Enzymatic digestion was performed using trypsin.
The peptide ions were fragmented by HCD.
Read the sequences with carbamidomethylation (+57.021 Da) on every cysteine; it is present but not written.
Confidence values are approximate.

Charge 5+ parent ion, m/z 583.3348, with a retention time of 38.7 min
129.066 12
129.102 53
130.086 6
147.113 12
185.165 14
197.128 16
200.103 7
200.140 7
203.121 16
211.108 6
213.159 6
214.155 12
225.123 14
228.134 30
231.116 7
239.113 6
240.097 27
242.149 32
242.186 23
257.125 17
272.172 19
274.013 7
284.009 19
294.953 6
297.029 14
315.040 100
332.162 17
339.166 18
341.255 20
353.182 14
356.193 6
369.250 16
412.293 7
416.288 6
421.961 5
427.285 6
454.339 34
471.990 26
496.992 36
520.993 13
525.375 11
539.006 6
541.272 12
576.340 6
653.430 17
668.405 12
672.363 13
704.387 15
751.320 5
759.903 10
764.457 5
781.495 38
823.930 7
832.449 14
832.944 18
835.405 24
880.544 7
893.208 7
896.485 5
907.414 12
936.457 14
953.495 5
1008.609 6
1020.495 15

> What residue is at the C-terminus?
Residue: lysine (K).

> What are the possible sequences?
LKVIAQQVQLQQQQEQVRLLHQEK [99%]

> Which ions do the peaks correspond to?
{"147.113": "y1+", "541.272": "y4+", "704.387": "y11++", "832.449": "y13++", "896.485": "y14++", "242.186": "b2+", "341.255": "b3+", "454.339": "b4+", "525.375": "b5+", "653.430": "b6+", "781.495": "b7+", "1008.609": "b9+", "129.102": "y1-H2O+", "130.086": "y1-NH3+", "759.903": "y12-NH3++", "823.930": "y13-NH3++", "764.457": "b7-NH3+", "356.193": "int(QQV)", "412.293": "int(KVIA)", "832.944": "y13++ isotope"}